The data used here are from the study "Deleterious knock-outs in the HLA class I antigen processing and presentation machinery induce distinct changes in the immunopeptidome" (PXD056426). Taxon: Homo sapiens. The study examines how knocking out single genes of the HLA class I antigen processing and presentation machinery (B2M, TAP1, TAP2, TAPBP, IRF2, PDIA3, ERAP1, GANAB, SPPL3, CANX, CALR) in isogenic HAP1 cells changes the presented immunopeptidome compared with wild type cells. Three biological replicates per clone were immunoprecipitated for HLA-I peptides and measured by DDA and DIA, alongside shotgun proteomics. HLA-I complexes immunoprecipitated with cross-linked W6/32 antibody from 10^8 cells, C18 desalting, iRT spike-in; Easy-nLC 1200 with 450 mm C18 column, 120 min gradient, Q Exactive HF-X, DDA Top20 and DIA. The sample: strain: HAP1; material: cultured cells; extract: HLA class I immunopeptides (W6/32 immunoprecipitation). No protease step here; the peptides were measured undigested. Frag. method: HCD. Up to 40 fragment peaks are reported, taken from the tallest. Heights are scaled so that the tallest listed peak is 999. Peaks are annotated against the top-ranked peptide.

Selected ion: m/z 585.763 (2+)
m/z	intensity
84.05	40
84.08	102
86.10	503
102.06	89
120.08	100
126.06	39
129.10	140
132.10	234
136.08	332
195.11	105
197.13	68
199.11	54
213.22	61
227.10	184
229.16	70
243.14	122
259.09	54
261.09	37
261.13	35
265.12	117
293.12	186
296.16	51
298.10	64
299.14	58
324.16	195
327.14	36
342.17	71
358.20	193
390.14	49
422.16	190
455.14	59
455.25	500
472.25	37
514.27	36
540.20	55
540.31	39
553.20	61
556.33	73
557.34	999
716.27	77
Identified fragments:
m/z 132.10: y1
m/z 358.20: y3
m/z 455.25: y4
m/z 293.12: b2
m/z 422.16: b3
m/z 553.20: b4
m/z 716.27: b5
m/z 243.14: y2-H2O
m/z 265.12: a2
m/z 195.11: internal PP
m/z 199.11: internal PE-CO
m/z 227.10: internal PE
m/z 259.09: internal EE
m/z 261.09: internal EM
m/z 261.13: internal YP
m/z 324.16: internal PPE
m/z 390.14: internal EEM
m/z 84.05: imm. E-H2O
m/z 86.10: imm. L/I
m/z 102.06: imm. E
m/z 136.08: imm. Y
Peptide: YEEMYPPEI
Conf.: confident, 99%
Molecular formula: C54H75N9O18S
Bonds covered: 6 of 8
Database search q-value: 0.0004
From protein: G2/mitotic-specific cyclin-B1 (CCNB1, P14635)
Residues: 258-266
Taxon: Homo sapiens
Order not shown by the fragments: Y1-E2, P7-E8